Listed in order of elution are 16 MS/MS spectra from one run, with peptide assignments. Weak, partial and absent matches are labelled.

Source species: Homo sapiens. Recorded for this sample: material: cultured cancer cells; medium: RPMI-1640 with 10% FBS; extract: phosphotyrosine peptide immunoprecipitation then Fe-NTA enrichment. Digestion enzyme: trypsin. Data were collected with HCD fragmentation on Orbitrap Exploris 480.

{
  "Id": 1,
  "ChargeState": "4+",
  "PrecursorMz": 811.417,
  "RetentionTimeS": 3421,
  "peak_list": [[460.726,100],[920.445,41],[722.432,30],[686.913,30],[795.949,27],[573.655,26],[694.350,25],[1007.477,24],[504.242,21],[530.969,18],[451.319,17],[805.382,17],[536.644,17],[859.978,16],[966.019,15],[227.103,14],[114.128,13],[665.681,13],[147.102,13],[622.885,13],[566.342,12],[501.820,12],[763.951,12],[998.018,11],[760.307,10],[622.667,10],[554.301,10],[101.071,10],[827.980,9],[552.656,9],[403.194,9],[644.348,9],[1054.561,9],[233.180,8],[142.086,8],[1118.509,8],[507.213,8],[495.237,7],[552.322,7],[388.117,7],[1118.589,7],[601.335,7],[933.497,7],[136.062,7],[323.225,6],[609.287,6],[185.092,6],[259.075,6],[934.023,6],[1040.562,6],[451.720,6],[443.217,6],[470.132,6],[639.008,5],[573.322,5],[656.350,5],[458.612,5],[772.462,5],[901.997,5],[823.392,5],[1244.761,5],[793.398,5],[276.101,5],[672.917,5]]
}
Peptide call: [TMTpro]-K[TMTpro]HQELQAM[Oxidation]QM[Oxidation]ELQSPEY[Phospho]K[TMTpro]
How sure: almost certain
What each peak is: 101.07 immonium Q; 185.09 int. SP; 227.10 int. PE; 276.10 int. M[Oxidation]Q; 403.19 y3-H2O 2+; 451.32 y1; 451.72 y4-H2O 2+; 460.73 y4 2+; 470.13 int. PEY[Phospho]; 495.24 y5-H2O 2+; 501.82 b3 2+; 504.24 y5 2+; 530.97 b8 3+; 566.34 b4 2+; 573.66 b9 3+; 622.67 b10 3+; 622.89 b5 2+; 665.68 b11 3+; 686.91 b6 2+; 694.35 y2; 722.43 b7 2+; 795.95 b8 2+; 805.38 y3-H2O; 823.39 y3; 859.98 b9 2+; 920.45 y4; 933.50 b10 2+; 998.02 b11 2+; 1007.48 y5; 1054.56 b12 2+; 1118.51 y6-NH3; 1118.59 b13 2+; 1244.76 b5

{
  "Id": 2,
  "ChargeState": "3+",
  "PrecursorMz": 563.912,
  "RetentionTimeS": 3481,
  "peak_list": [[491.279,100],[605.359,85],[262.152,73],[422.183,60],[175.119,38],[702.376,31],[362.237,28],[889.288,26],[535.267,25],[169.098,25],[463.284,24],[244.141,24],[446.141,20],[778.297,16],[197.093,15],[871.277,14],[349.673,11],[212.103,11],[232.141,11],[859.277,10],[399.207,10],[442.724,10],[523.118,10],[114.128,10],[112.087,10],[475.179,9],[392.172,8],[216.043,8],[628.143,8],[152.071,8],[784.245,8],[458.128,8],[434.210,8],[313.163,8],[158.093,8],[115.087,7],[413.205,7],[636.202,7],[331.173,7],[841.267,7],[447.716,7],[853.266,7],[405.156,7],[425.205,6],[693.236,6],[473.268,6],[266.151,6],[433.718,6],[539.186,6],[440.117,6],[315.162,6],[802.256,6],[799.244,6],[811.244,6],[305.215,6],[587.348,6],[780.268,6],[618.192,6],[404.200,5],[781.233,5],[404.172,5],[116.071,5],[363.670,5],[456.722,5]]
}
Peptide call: [TMTpro]-GEYLMDY[Phospho]DGSR
How sure: more likely than not
Lower-ranked matches: [TMTpro]-GEY[Phospho]LMDYDGSR [less likely]
Localization is not certain.
What each peak is under the best match: 112.09 immonium R-NH3; 158.09 y1-NH3; 175.12 y1; 216.04 immonium Y(ph); 244.14 y2-H2O; 262.15 y2; 305.22 cleaved tag; 362.24 b1; 463.28 a2; 473.27 b2-H2O; 491.28 b2

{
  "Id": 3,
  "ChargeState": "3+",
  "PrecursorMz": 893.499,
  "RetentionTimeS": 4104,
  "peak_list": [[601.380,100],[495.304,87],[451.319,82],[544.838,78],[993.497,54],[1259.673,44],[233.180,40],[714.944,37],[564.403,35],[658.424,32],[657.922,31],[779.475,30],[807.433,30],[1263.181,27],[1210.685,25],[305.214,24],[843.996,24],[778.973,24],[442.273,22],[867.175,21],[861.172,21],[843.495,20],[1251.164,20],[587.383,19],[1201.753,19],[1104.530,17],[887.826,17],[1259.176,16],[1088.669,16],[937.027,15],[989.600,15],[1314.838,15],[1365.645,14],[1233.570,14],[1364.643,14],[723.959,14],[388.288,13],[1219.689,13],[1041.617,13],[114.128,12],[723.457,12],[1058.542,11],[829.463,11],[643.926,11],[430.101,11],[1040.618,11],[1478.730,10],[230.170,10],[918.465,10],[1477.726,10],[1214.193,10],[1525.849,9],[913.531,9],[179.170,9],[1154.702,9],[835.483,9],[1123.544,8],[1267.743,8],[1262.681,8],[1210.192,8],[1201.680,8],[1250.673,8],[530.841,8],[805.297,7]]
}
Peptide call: [TMTpro]-HK[TMTpro]DVIINQEGEY[Phospho]IK[TMTpro]
How sure: almost certain
What each peak is: 305.21 cleaved tag; 430.10 int. GEY[Phospho]; 442.27 b1; 451.32 y1; 495.30 b3 2+; 544.84 b4 2+; 564.40 y2; 601.38 b5 2+; 657.92 b6 2+; 658.42 b6 2+ 13C; 714.94 b7 2+; 778.97 b8 2+; 779.48 b8 2+ 13C; 807.43 y3; 843.50 b9 2+; 844.00 b9 2+ 13C; 887.83 parent-NH3 3+; 918.47 y4-H2O; 989.60 b3; 993.50 y5; 1088.67 b4; 1104.53 y6-H2O; 1201.75 b5; 1233.57 y7-NH3; 1314.84 b6; 1364.64 y8; 1365.65 y8 13C; 1477.73 y9; 1478.73 y9 13C

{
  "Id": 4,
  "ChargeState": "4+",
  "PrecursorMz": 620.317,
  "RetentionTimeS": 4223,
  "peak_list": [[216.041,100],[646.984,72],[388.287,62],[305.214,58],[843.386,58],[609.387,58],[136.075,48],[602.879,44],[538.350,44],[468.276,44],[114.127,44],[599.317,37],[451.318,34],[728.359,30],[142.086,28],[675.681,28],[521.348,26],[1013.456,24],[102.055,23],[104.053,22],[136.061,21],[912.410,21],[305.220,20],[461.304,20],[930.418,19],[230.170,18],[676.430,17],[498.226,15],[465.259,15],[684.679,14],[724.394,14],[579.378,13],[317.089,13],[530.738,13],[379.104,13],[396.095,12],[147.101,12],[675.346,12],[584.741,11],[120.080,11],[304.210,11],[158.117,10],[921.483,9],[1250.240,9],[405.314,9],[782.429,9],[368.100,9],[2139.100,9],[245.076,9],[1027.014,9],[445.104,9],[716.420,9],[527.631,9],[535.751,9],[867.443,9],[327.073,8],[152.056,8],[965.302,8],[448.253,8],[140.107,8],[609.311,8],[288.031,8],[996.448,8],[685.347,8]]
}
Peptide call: [TMTpro]-YMEDSTY[Phospho]YK[TMTpro]ASK[TMTpro]
How sure: highly likely
What each peak is: 102.06 immonium E; 104.05 immonium M; 136.08 immonium Y; 216.04 immonium Y(ph); 305.21 cleaved tag; 451.32 y1; 468.28 b1; 521.35 y4 2+; 538.35 y2; 599.32 b2; 602.88 y5 2+; 609.39 y3; 724.39 y6 2+; 728.36 b3; 843.39 b4; 912.41 b5-H2O; 930.42 b5; 1013.46 b6-H2O

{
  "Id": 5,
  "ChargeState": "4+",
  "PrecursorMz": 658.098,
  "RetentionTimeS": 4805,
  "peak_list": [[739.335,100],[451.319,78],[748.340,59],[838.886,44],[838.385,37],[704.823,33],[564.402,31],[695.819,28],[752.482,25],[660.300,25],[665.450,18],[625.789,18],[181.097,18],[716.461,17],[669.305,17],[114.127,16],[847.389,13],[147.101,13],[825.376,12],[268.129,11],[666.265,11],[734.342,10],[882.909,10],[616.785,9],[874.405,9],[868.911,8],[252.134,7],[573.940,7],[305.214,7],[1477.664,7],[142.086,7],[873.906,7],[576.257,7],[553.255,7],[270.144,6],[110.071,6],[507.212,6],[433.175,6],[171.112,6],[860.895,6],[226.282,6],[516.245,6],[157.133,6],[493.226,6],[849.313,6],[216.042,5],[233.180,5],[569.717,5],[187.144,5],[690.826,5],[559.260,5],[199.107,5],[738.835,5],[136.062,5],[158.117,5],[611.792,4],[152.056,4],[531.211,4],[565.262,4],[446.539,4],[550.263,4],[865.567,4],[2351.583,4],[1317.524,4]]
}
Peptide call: [TMTpro]-SGRDY[Phospho]STVSASPTALSTLK[TMTpro]
How sure: almost certain
What each peak is: 171.11 int. PT-CO; 181.10 int. PT-H2O; 199.11 int. PT; 216.04 immonium Y(ph); 252.13 int. PTA-H2O; 270.14 int. PTA; 305.21 cleaved tag; 451.32 y1; 564.40 y2; 576.26 b7 2+; 616.79 b8-H2O 2+; 625.79 b8 2+; 660.30 b9-H2O 2+; 665.45 y3; 669.31 b9 2+; 695.82 b10-H2O 2+; 704.82 b10 2+; 739.34 b11-H2O 2+; 748.34 b11 2+; 752.48 y4; 838.39 b13-H2O 2+; 838.89 b13-H2O 2+ 13C; 847.39 b13 2+; 865.57 y5; 873.91 b14-H2O 2+; 874.41 b14-H2O 2+ 13C; 882.91 b14 2+; 1477.66 b11-H2O

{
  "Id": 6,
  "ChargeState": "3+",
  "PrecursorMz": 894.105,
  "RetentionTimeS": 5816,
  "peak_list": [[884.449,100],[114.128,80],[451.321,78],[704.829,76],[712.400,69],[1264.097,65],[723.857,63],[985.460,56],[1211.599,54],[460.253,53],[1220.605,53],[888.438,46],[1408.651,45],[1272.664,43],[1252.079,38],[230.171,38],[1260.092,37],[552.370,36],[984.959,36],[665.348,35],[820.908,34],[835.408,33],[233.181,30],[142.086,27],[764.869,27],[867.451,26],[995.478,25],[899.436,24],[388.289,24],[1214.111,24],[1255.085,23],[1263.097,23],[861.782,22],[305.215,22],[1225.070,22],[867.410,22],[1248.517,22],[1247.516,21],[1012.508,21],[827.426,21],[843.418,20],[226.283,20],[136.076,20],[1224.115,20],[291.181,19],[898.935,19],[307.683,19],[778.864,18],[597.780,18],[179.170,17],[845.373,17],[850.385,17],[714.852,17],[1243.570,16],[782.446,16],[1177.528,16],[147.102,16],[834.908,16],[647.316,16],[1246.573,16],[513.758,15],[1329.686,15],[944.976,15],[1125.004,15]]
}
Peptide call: [TMTpro]-YY[Phospho]RPTEVDFLQGDC[Carbamidomethyl]TK[TMTpro]
How sure: more likely than not
Lower-ranked matches: [TMTpro]-Y[Phospho]YRPTEVDFLQGDC[Carbamidomethyl]TK[TMTpro] [less likely]
Localization is not certain.
What each peak is under the best match: 136.08 immonium Y; 305.22 cleaved tag; 451.32 y1; 552.37 y2; 597.78 b6 2+; 647.32 b7 2+; 704.83 b8 2+; 712.40 y3; 827.43 y4; 834.91 b10 2+; 850.39 b3-NH3; 867.41 b3; 884.45 y5; 888.44 parent-NH3 3+; 898.94 b11 2+; 899.44 b11 2+ 13C; 984.96 b13 2+; 985.46 b13 2+ 13C; 995.48 y6-NH3; 1012.51 y6; 1177.53 b6-NH3; 1272.66 y8; 1408.65 b8

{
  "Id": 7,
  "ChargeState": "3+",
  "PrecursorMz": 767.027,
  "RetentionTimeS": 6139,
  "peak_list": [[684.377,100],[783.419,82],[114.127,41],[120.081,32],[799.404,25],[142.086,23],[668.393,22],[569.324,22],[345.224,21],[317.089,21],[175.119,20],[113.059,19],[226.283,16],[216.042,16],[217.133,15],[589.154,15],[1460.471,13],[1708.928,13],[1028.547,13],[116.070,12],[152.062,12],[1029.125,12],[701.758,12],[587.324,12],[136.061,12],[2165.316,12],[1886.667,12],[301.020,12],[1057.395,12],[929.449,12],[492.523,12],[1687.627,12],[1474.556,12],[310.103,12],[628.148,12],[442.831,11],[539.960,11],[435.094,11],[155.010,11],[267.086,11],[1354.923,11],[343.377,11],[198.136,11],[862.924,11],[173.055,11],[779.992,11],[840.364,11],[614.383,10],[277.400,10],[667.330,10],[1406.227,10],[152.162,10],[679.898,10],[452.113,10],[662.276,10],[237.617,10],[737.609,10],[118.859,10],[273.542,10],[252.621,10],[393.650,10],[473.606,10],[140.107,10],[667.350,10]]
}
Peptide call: [TMTpro]-TYVDPFTY[Phospho]EDPNQAVR
How sure: highly likely
Lower-ranked matches: [TMTpro]-TYVDPFT[Phospho]YEDPNQAVR [less likely]
Localization is not certain.
What each peak is under the best match: 120.08 immonium F; 175.12 y1; 216.04 immonium Y(ph); 345.22 y3; 569.32 b2; 587.32 y5; 589.15 int. TY[Phospho]ED; 667.35 y6-NH3; 668.39 b3; 684.38 y6; 783.42 b4; 799.40 y7

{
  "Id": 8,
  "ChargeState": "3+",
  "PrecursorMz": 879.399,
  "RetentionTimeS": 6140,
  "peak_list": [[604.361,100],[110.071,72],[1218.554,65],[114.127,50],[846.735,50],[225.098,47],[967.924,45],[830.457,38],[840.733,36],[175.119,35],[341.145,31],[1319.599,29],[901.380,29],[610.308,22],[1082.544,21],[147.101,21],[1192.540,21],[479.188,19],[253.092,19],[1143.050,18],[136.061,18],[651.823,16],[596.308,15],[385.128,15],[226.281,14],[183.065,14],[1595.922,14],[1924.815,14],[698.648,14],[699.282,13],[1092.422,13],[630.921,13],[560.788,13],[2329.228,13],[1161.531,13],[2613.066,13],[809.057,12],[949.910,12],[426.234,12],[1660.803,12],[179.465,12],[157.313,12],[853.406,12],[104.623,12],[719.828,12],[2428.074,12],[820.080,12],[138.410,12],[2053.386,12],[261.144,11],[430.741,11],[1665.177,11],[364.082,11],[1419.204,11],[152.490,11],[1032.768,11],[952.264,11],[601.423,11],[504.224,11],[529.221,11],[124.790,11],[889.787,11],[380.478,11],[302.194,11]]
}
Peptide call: [TMTpro]-IADPEHDHTGFLTEY[Phospho]VAT[Phospho]R
How sure: about even
Lower-ranked matches: [TMTpro]-IADPEHDHTGFLT[Phospho]EY[Phospho]VATR [less likely]
Localization is not certain.
What each peak is under the best match: 110.07 immonium H; 175.12 y1; 225.10 int. HD-CO; 253.09 int. HD; 479.19 int. DPEH; 604.36 b3; 610.31 b8 2+; 651.82 b9-H2O 2+; 830.46 b5; 846.74 parent-H3PO4 3+; 901.38 y7-H3PO4; 967.92 y16-H3PO4 2+; 1082.54 b7; 1161.53 y9-H3PO4; 1218.55 y10-H3PO4; 1319.60 y11-H3PO4

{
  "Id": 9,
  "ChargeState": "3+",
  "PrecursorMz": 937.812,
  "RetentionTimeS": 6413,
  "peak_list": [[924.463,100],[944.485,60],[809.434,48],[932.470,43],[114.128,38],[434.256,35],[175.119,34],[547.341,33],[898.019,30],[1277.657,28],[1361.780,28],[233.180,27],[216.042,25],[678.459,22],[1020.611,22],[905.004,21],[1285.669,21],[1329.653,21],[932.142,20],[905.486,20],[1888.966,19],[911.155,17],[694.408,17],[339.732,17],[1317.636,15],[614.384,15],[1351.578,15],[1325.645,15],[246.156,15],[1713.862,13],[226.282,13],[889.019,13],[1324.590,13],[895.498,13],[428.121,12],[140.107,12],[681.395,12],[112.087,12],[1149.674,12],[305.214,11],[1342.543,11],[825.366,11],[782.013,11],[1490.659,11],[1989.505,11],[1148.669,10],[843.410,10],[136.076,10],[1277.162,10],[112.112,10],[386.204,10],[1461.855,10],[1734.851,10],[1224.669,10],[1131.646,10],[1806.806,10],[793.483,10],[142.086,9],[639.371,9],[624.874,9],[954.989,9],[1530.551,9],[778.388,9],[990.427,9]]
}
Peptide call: [TMTpro]-ELFDDPSY[Phospho]VNVQNLDK[TMTpro]AR
How sure: more likely than not
Lower-ranked matches: [TMTpro]-ELFDDPS[Phospho]YVNVQNLDK[TMTpro]AR [less likely]
Localization is not certain.
What each peak is under the best match: 112.09 immonium R-NH3; 136.08 immonium Y; 175.12 y1; 216.04 immonium Y(ph); 246.16 y2; 305.21 cleaved tag; 339.73 y3 2+; 428.12 int. PSY[Phospho]; 434.26 b1; 547.34 b2; 678.46 y3; 681.40 y9 2+; 694.41 b3; 793.48 y4; 809.43 b4; 924.46 b5; 932.14 parent-NH3 3+; 932.47 parent-NH3 3+ 13C; 944.49 y13 2+; 1020.61 y6; 1131.65 y7-NH3; 1148.67 y7; 1149.67 y7 13C; 1351.58 b8; 1361.78 y9

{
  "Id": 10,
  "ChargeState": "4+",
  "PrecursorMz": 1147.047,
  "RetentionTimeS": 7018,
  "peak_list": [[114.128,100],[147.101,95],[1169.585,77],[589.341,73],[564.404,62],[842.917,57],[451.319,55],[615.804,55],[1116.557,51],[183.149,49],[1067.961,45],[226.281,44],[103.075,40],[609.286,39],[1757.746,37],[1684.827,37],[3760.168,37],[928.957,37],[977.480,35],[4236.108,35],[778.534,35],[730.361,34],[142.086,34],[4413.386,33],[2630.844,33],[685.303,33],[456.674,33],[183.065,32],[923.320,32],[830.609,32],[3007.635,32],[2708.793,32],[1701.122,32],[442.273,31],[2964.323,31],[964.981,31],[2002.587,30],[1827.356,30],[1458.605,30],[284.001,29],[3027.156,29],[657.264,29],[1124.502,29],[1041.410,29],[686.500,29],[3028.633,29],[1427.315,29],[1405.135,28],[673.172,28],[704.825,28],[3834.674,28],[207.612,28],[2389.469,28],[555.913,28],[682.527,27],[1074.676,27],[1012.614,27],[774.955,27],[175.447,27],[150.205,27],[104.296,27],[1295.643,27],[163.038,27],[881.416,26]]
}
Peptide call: [TMTpro]-HFPC[Carbamidomethyl]GNVNYGY[Phospho]QQQGLPLEAATAPGAGHY[Phospho]EDTILK[TMTpro]
How sure: about even
Lower-ranked matches: [TMTpro]-HFPC[Carbamidomethyl]GNVNY[Phospho]GYQQQGLPLEAATAPGAGHY[Phospho]EDTILK[TMTpro] [about even]
Localization is not certain.
What each peak is under the best match: 442.27 b1; 451.32 y1; 564.40 y2; 589.34 b2; 615.80 b8 2+; 730.36 y9 2+; 778.53 y4; 842.92 y12 2+; 928.96 y14 2+; 1067.96 b15 2+; 1116.56 b7; 1124.50 b16 2+; 1169.59 y19 2+; 1684.83 y12

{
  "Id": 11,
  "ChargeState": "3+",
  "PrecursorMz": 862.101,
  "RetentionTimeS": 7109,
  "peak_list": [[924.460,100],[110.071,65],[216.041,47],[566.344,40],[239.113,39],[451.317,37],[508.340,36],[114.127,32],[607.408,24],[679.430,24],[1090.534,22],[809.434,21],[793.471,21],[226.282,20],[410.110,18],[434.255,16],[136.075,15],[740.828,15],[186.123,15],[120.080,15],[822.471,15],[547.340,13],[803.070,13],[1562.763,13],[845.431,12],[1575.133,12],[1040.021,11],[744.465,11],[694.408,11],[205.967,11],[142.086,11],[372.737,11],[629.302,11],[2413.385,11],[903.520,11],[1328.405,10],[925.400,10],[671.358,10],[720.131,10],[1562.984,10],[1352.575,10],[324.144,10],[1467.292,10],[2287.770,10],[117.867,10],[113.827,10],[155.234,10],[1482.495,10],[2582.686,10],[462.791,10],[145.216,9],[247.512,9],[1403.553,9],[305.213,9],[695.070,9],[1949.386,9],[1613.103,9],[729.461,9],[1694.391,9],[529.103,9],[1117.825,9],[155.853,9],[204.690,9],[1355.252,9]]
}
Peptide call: [TMTpro]-ELFDDPSY[Phospho]VNVQNLDK[TMTpro]
How sure: more likely than not
Lower-ranked matches: [TMTpro]-ELFDDPS[Phospho]YVNVQNLDK[TMTpro] [less likely]
Localization is not certain.
What each peak is under the best match: 120.08 immonium F; 136.08 immonium Y; 216.04 immonium Y(ph); 305.21 cleaved tag; 434.26 b1; 451.32 y1; 547.34 b2; 566.34 y2; 679.43 y3; 694.41 b3; 793.47 y4; 809.43 b4; 903.52 y5-H2O; 924.46 b5; 1090.53 b7-H2O

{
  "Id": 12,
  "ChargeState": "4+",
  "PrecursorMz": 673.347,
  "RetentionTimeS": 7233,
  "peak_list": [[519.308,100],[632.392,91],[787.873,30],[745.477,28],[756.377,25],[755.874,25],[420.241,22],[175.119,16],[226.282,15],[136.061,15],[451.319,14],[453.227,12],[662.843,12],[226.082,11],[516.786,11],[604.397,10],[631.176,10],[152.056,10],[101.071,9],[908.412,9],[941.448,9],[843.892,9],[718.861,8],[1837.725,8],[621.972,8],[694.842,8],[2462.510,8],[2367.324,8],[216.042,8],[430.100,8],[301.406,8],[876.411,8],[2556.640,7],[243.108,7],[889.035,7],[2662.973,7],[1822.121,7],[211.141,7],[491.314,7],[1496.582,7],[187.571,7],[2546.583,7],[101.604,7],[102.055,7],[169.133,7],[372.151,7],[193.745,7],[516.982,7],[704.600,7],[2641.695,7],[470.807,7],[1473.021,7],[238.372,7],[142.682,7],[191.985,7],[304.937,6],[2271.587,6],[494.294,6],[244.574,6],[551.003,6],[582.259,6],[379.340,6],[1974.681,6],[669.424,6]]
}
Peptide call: [TMTpro]-DVIINQEGEY[Phospho]IK[TMTpro]M[Oxidation]FMR
How sure: highly likely
What each peak is: 101.07 immonium Q; 102.06 immonium E; 175.12 y1; 216.04 immonium Y(ph); 243.11 int. NQ; 372.15 int. NQE; 420.24 b1; 430.10 int. GEY[Phospho]; 453.23 y3; 491.31 a2; 516.79 y5 2+; 519.31 b2; 604.40 a3; 632.39 b3; 662.84 y7-CH4SO 2+; 694.84 y7 2+; 745.48 b4; 755.87 y9-CH4SO 2+; 756.38 y9-CH4SO 2+ 13C; 787.87 y9 2+

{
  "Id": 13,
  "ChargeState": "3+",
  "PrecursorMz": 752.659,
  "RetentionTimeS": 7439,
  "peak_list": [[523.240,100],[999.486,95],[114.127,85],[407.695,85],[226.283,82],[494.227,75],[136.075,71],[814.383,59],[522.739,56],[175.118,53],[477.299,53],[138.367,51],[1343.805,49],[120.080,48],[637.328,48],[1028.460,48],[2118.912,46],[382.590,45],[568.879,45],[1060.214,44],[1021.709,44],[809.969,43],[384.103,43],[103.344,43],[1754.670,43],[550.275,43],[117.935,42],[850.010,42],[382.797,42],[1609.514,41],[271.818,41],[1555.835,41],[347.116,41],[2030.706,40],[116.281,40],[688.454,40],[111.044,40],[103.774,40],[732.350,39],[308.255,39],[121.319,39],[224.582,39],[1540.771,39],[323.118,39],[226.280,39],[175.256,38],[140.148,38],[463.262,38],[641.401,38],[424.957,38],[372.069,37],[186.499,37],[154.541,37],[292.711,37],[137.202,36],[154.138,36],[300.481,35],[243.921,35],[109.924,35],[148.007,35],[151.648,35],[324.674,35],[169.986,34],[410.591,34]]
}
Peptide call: [TMTpro]-TAC[Carbamidomethyl]TNFMMT[Phospho]PY[Phospho]VVTR
How sure: highly likely
What each peak is: 120.08 immonium F; 136.08 immonium Y; 175.12 y1; 407.70 y6 2+; 477.30 b2; 637.33 b3; 814.38 y6; 999.49 b6; 1028.46 y8-H3PO4

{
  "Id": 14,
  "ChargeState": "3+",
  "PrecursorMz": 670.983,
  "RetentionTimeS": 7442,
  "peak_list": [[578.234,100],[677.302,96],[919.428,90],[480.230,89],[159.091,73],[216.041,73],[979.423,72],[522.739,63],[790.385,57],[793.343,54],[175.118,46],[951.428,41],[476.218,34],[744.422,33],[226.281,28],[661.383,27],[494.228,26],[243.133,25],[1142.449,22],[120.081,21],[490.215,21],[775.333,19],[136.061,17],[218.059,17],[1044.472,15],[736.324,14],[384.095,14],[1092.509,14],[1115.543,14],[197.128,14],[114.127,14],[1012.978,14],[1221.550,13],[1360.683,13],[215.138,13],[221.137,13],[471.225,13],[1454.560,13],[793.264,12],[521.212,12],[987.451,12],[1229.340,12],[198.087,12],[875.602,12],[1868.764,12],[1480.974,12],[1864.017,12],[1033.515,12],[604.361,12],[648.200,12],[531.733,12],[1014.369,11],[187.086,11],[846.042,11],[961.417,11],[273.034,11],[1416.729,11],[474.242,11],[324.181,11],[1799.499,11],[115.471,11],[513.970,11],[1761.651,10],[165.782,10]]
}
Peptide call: [TMTpro]-TSY[Phospho]GWIEIVGC[Carbamidomethyl]ADR
How sure: almost certain
What each peak is: 159.09 immonium W; 175.12 y1; 215.14 int. IE-CO; 216.04 immonium Y(ph); 218.06 int. GC[Carbamidomethyl]; 243.13 int. IE; 521.21 y4; 578.23 y5; 677.30 y6; 736.32 b3; 775.33 b4-H2O; 790.39 y7; 793.34 b4; 919.43 y8; 951.43 a5; 961.42 b5-H2O; 979.42 b5; 1092.51 b6; 1221.55 b7

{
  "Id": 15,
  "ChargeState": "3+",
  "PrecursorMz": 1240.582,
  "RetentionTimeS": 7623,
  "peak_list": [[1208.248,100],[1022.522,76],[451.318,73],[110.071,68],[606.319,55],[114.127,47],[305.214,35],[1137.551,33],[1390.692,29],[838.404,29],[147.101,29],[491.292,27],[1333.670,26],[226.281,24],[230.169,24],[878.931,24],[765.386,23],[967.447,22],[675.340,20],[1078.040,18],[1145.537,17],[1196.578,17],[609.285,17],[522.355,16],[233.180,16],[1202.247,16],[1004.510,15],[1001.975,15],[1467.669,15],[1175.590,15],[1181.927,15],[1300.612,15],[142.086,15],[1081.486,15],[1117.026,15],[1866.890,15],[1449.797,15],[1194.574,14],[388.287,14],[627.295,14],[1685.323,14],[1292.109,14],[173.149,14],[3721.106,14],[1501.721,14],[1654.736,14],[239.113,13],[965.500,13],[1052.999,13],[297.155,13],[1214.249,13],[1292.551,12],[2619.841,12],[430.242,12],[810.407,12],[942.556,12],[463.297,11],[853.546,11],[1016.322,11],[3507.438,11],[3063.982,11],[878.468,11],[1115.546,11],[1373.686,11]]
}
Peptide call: [TMTpro]-WDS[Phospho]YENLSADGEVLHTQGPVDGSLY[Phospho]AK[TMTpro]
How sure: almost certain
What each peak is: 110.07 immonium H; 239.11 int. HT; 305.21 cleaved tag; 451.32 y1; 463.30 a1; 491.29 b1; 522.36 y2; 606.32 b2; 675.34 b3-H3PO4; 765.39 y3; 810.41 y12 2+; 838.40 b4-H3PO4; 878.47 y4; 878.93 y13 2+; 965.50 y5; 967.45 b5-H3PO4; 1001.98 b15-H3PO4 2+; 1004.51 y6-H2O; 1022.52 y6; 1078.04 y17 2+; 1081.49 b6-H3PO4; 1137.55 y7; 1194.57 b7-H3PO4; 1292.55 b7; 1300.61 b21-H3PO4 2+; 1333.67 y9; 1390.69 y10; 1467.67 b10-H3PO4; 1501.72 y11-NH3

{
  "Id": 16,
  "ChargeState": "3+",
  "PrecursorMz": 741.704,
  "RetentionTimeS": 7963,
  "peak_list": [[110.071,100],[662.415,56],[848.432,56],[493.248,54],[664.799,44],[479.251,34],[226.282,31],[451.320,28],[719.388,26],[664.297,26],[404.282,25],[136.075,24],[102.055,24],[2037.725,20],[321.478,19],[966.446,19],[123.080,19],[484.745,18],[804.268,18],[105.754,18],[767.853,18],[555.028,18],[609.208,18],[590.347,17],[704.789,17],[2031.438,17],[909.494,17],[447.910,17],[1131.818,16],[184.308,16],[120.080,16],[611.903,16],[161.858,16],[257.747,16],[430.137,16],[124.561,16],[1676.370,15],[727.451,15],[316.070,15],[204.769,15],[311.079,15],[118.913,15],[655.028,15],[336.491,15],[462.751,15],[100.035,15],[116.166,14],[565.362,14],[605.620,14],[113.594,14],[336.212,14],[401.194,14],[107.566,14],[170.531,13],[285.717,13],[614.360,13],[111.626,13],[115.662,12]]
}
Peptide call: [TMTpro]-VGEEEHVY[Phospho]SFPNK[TMTpro]
How sure: almost certain
What each peak is: 102.06 immonium E; 110.07 immonium H; 120.08 immonium F; 136.08 immonium Y; 404.28 b1; 430.14 int. VY[Phospho]S; 451.32 y1; 493.25 b6 2+; 565.36 y2; 590.35 b3; 609.21 int. EHVY[Phospho]; 662.42 y3; 664.30 b8 2+; 719.39 b4; 848.43 b5